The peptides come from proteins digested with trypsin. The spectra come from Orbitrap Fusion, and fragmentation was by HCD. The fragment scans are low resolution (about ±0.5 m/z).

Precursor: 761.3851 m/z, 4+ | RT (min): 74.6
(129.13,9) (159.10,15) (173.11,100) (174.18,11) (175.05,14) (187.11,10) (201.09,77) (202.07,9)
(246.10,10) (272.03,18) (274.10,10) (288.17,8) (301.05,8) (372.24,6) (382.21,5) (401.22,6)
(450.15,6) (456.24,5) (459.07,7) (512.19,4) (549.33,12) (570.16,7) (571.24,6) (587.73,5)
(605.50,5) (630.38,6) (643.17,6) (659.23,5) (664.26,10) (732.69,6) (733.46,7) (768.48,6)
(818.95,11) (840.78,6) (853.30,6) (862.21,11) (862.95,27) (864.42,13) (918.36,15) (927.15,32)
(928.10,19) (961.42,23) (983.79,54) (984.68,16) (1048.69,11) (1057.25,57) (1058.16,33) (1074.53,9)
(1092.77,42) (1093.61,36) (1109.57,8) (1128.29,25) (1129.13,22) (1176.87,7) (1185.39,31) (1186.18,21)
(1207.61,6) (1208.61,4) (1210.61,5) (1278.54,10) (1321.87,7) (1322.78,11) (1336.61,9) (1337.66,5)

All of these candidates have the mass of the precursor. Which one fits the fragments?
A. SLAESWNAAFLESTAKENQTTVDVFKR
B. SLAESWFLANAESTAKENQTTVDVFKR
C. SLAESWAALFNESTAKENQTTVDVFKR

The answer is SLAESWNAAFLESTAKENQTTVDVFKR, option A. Tally of matched b and y ions: 26 for A, 22 for B and 24 for C.

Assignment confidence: 99%
What each peak is: 159.10 = W immonium, 173.11 = a2, 175.05 = y1, 201.09 = b2, 272.03 = b3, 382.21 = y6++, 401.22 = b4, 450.15 = y3, 549.33 = y4, 664.26 = y5, 768.48 = y13++, 818.95 = y14++, 862.95 = y15++, 864.42 = y7, 918.36 = b17++, 927.15 = y16++, 983.79 = y17++, 1057.25 = y18++, 1092.77 = y19++, 1128.29 = y20++, 1185.39 = y21++, 1207.61 = y10, 1208.61 = y10 isotope, 1278.54 = y22++, 1321.87 = y23++, 1336.61 = y11, 1337.66 = y11 isotope